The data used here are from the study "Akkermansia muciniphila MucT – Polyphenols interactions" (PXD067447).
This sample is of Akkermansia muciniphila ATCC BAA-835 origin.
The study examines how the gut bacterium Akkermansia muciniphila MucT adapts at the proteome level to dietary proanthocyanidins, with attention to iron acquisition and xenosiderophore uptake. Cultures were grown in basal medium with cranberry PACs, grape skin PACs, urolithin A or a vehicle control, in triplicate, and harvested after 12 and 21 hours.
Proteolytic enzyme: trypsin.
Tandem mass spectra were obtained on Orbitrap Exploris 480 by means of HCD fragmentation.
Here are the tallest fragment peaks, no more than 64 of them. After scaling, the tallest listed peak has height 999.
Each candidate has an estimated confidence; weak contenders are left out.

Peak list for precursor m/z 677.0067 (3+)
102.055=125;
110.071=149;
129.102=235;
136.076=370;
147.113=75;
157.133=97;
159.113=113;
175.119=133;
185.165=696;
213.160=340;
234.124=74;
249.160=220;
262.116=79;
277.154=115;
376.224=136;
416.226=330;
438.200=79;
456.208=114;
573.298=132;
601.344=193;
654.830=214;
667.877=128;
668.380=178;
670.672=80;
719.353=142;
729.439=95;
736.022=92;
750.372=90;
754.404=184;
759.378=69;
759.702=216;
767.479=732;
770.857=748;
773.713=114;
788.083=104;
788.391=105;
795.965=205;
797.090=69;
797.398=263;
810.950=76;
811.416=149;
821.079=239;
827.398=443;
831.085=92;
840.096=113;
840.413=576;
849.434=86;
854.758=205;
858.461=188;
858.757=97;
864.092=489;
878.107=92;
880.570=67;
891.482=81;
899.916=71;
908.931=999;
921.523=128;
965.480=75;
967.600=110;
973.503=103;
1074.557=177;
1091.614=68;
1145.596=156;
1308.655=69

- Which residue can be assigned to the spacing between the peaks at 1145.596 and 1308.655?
  Subtraction gives 163.059, which matches the residue mass of tyrosine (Y) (163.063).

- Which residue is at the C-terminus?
  Arginine, written R.

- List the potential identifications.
  1. VIYLCEYATDEKGKPSGR (prob. 99%)

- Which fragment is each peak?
  imm E	102.055
imm Y	136.076
y1	175.119
a2	185.165
b2	213.160
internal IY-28	249.160
internal IY	277.154
b3	376.224
y4	416.226
y11(2+)	573.298
y6	601.344
y12(2+)	654.830
y13(2+)	719.353
y7	729.439
y14(2+)	770.857
y15(2+)	827.398
y16(2+)	908.931
y17(2+)	965.480
y9	973.503
y10	1074.557
y11	1145.596
y12	1308.655

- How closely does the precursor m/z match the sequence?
  Using the theoretical m/z of 677.0068, one obtains an error of -0.2 ppm.